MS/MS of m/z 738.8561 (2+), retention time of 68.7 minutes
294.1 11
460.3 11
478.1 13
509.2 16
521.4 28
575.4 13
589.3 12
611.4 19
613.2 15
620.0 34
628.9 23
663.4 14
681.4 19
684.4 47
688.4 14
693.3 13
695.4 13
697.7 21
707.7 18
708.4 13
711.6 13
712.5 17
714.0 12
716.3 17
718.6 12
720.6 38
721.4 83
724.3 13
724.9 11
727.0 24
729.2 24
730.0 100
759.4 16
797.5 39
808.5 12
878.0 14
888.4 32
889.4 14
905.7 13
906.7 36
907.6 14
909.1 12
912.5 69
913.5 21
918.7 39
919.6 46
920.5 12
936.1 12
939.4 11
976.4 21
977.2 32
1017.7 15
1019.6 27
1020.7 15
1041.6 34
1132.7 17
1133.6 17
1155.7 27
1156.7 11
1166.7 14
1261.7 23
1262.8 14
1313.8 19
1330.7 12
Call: YGTNEDLYNLFK (high, 99%)
Modifications: none | Molecular formula: C68H97N15O22 | Species: Butyrivibrio fibrisolvens
Assignments: 521.4 -> y_4, 684.4 -> y_5, 797.5 -> y_6, 912.5 -> y_7, 1041.6 -> y_8, 1155.7 -> y_9, 628.9 -> y_10 2+, 1313.8 -> y_11, 1330.7 -> b_11, 620.0 -> y_10-H2O 2+, 939.4 -> b_8-NH3, 294.1 -> y_2 or a_3, 730.0 -> parent-H2O 2+, 913.5 -> y_7 iso1, 1156.7 -> y_9 iso1

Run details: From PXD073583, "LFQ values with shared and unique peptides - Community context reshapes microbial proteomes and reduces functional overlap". Experimental condition: medium: YCFA medium. Protease used: trypsin. Fragmentation technique: CID. Expect fragment mass errors of up to 0.5 m/z.